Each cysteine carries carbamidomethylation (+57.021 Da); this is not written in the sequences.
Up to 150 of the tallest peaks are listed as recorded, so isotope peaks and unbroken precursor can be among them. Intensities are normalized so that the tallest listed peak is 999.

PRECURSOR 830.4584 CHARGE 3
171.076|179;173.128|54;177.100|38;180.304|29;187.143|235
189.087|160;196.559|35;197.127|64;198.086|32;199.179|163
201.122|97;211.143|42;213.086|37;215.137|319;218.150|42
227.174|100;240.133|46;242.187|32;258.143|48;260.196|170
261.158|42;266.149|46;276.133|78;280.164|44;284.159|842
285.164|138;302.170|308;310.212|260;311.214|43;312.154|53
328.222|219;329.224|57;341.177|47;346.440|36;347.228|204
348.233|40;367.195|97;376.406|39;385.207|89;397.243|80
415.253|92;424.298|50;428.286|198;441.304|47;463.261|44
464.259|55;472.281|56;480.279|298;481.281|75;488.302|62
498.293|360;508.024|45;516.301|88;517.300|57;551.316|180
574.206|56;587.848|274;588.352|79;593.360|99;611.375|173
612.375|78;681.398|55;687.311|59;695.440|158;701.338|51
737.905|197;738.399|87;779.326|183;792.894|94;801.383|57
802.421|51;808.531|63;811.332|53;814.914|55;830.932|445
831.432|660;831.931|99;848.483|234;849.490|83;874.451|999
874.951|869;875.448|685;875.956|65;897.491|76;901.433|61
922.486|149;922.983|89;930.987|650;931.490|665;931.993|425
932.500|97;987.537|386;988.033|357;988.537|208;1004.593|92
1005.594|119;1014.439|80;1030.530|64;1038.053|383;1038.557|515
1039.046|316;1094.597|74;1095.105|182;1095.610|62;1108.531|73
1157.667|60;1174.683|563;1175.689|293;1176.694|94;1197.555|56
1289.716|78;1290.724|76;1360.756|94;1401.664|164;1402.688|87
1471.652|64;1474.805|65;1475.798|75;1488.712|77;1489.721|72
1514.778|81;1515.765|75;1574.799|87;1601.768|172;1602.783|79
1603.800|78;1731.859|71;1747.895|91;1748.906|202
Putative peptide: STILTLLSGENADGIRPTVGFSIK
Probability correct: 99%
Formula: C110H185N29O36
Monoisotopic mass: 2488.3537 Da
Intensity explained: 70%
Cleavages seen: 16 of 23
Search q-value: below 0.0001
Taxon: Mytilus edulis
Order taken from the database: S1-T2, S8-G9, G14-I15, P17-V19, G20-F21, I23-K24
Explained peaks: 171.076: b2-H2O; 173.128: int(LS-CO); 187.143: int(TI-CO); 189.087: b2; 197.127: int(TI-H2O); 199.179: int(IL-CO); 201.122: int(LS); 215.137: int(TI); 227.174: int(IL); 240.133: int(LSG-H2O); 242.187: y2-H2O; 258.143: int(LSG); 260.196: y2; 284.159: b3-H2O; 285.164: b3-H2O iso1; 302.170: b3; 310.212: int(TIL-H2O); 311.214: int(TIL-H2O) iso1; 328.222: int(TIL); 329.224: int(TIL) iso1; 347.228: y3; 348.233: y3 iso1; 397.243: b4-H2O; 415.253: b4; 441.304: int(ILTL); 498.293: b5-H2O; 516.301: b5; 517.300: b5 iso1; 551.316: y5; 587.848: y11(2+); 588.352: y11(2+) iso1; 611.375: b6-H2O; 612.375: b6-H2O iso1; 737.905: y14(2+); 802.421: y15(2+); 848.483: y8; 849.490: y8 iso1; 874.451: y17(2+); 874.951: y17(2+) iso1; 875.448: y17(2+) iso2; 875.956: y17(2+) iso3; 922.486: y18-NH3(2+); 922.983: y18-NH3(2+) iso1; 930.987: y18(2+); 931.490: y18(2+) iso1; 931.993: y18(2+) iso2; 932.500: y18(2+) iso3; 987.537: y19(2+); 988.033: y19(2+) iso1; 988.537: y19(2+) iso2; 1004.593: y9; 1038.053: y20(2+); 1038.557: y20(2+) iso1; 1094.597: y21(2+); 1095.105: y21(2+) iso1; 1095.610: y21(2+) iso2; 1157.667: y11-NH3; 1174.683: y11; 1175.689: y11 iso1; 1176.694: y11 iso2; 1289.716: y12; 1290.724: y12 iso1; 1360.756: y13; 1474.805: y14; 1475.798: y14 iso1; 1747.895: y17

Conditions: Species sampled: Mytilus edulis. Recorded for this sample: material: digestive gland mitochondria; extract: phosphoprotein enrichment; treatment: hypoxia-reoxygenation (10 min anoxia, 15 min reoxygenation). The protein sample was treated with trypsin for digestion. MS instrument: Q Exactive.